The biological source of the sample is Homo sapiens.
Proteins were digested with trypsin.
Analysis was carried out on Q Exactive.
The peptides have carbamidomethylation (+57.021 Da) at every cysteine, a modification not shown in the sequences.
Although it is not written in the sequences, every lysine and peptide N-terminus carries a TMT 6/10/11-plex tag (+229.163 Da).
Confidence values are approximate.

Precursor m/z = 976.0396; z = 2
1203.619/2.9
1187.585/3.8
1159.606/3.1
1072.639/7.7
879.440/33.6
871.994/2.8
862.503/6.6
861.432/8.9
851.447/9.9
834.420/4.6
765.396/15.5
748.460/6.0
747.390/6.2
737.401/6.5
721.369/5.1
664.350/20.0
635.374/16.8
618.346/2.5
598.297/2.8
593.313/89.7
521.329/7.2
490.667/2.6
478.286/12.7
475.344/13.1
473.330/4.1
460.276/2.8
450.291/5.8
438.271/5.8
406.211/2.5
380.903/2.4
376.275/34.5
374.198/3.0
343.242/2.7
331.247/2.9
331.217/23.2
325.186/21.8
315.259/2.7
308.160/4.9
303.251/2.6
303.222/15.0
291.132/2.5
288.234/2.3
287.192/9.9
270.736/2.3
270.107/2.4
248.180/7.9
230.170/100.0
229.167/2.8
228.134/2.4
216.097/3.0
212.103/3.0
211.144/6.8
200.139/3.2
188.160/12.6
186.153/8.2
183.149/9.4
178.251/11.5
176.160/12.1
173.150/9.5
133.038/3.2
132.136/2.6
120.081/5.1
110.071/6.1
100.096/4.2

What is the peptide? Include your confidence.
TFDATNPLNLCVK
Confidence: 99%

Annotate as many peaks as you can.
imm(F) = 120.081 | int. PL-28 = 183.149 | int. LN-28 = 200.139 | int. PL = 211.144 | int. NP = 212.103 | int. TN = 216.097 | int. LN = 228.134 | whole tag = 230.170 | a1 = 303.222 | int. NPL = 325.186 | b1 = 331.217 | y1 = 376.275 | int. PLNL = 438.271 | a2 = 450.291 | b2-18 = 460.276 | y2 = 475.344 | b2 = 478.286 | b3 = 593.313 | y3-17 = 618.346 | y3 = 635.374 | b4 = 664.350 | y11(2+) = 737.401 | b5-18 = 747.390 | y4 = 748.460 | b5 = 765.396 | a6 = 851.447 | b6-18 = 861.432 | y5 = 862.503 | b6 = 879.440 | y7 = 1072.639 | b9 = 1203.619

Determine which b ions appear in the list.
b1, b2, b3, b4, b5, b6 and b9.